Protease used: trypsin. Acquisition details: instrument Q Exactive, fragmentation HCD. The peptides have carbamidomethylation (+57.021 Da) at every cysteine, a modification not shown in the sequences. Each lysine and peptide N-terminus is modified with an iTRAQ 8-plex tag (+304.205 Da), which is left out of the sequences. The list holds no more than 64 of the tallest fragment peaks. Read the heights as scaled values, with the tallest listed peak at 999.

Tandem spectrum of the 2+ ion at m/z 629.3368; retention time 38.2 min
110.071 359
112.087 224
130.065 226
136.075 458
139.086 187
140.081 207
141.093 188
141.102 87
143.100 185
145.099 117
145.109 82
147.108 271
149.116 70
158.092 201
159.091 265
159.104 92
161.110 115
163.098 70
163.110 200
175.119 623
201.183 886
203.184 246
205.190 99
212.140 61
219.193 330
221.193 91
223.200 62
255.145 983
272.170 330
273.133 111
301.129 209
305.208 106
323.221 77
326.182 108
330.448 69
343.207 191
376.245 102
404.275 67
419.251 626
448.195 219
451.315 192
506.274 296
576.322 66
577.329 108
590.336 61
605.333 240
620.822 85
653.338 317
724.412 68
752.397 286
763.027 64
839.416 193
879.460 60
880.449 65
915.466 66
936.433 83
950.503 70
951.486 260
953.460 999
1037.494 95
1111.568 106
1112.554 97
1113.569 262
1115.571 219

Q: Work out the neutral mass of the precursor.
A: From (m/z − 1.00728) × 2 we get 1256.659 Da.

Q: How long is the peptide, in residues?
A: The peptide has 7 residues.

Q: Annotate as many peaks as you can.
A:
y2-NH3 255.145
b1 419.251
y1 175.119
Imm-Y 136.075
y2 272.170
y5 653.338
y4 506.274
b3 752.397
Imm-W 159.091
b2 605.333
Imm-R-NH3 112.087
y1-NH3 158.092
y6 839.416
y3 343.207
y3-NH3 326.182
a2 577.329
precursor-NH3 2+ 620.822
a3 724.412
b4 915.466

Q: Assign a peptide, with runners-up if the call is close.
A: NWFYAPR (confidence 99%)

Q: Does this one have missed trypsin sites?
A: None were missed.

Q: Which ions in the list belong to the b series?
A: b1, b2, b3 and b4.

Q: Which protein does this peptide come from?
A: EF-hand domain-containing protein (PCOR1329_LOCUS66578, A0ABN9WEH8, Prorocentrum cordatum), residues 98 to 104.